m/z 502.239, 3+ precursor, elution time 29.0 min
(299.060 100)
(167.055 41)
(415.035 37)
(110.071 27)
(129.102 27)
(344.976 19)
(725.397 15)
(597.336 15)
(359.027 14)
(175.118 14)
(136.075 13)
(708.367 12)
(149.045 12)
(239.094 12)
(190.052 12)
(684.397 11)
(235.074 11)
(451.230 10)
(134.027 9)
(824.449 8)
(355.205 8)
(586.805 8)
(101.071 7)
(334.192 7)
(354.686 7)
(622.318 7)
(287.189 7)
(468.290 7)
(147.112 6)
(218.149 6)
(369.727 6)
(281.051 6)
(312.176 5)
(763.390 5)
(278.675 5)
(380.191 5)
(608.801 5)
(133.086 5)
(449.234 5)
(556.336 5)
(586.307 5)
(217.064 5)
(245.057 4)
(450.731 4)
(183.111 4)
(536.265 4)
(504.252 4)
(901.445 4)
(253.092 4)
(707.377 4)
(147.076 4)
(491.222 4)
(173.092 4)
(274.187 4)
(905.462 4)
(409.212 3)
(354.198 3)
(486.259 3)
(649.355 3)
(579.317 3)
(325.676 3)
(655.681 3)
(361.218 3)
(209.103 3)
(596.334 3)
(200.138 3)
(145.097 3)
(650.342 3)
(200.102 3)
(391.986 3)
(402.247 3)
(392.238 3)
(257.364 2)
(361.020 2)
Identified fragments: 110.071: Imm-H; 175.118: y1; 451.230: y7²⁺; 586.805: y10²⁺; 622.318: y11²⁺; 312.176: y2; 449.234: y3; 536.265: y4; 901.445: y7; 649.355: y5
ID: C(cam)TAGTLHN(deam)LSHHR (confidence 0.40)
Neutral mass: 1503.695 Da

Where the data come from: The sample derives from Homo sapiens. Experimental condition: material: cells; treatment: bait: FLAG-S-USP46; extract: tandem affinity purification (anti-FLAG then S-protein). Protease used: trypsin. Fragmentation: HCD; instrument: Q Exactive.